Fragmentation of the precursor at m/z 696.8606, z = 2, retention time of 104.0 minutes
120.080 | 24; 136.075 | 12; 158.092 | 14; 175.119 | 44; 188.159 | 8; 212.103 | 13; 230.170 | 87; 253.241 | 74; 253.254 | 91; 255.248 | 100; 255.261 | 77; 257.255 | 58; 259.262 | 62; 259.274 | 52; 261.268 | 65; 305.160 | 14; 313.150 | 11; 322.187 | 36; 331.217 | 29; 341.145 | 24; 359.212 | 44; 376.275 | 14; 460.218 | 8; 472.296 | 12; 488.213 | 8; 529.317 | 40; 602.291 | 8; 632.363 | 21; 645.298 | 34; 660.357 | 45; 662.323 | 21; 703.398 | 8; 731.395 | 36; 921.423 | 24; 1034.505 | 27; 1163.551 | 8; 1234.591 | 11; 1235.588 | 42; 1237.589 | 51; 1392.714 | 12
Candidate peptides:
1) (+229.16)-ELGMAPGGEFR - 99%
Theoretical neutral mass: 1391.7070 Da | Intensity explained: 45% | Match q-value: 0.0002 | Organism: Mytilus galloprovincialis | Neutral mass: 1391.707 Da | Residues whose order the peaks leave open: P6-E9
Ion assignments: 120.080 = immonium F, 158.092 = y1-17, 175.119 = y1, 212.103 = int. PGG, 230.170 = whole tag, 305.160 = y2-17, 322.187 = y2, 331.217 = a1, 341.145 = int. PGGE, 359.212 = b1, 472.296 = b2, 488.213 = int. PGGEF, 529.317 = b3, 632.363 = a4, 645.298 = y6-17, 660.357 = b4, 662.323 = y6, 703.398 = a5, 731.395 = b5, 921.423 = y9, 1034.505 = y10, 1392.714 = prec

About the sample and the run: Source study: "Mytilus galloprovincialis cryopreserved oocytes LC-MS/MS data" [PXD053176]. Sample origin: Mytilus galloprovincialis. The study tests how two cryoprotectants, dimethyl sulfoxide and ethylene glycol, affect Mediterranean mussel oocytes, either alone with flash freezing or followed by monitored slow freezing, against seawater controls. Oocytes from four females were split into five treatments. The 20 samples were TMT-labelled and pooled, so each run holds a mix of conditions. Sample conditions: material: oocytes; multiplexed conditions: seawater control, DMSO 1.5 M, ethylene glycol 1.5 M, each cryoprotectant with flash freezing or monitored slow freezing; fraction: 3. Enzyme: trypsin. The mass spectrometer used for acquisition was LTQ Orbitrap Elite.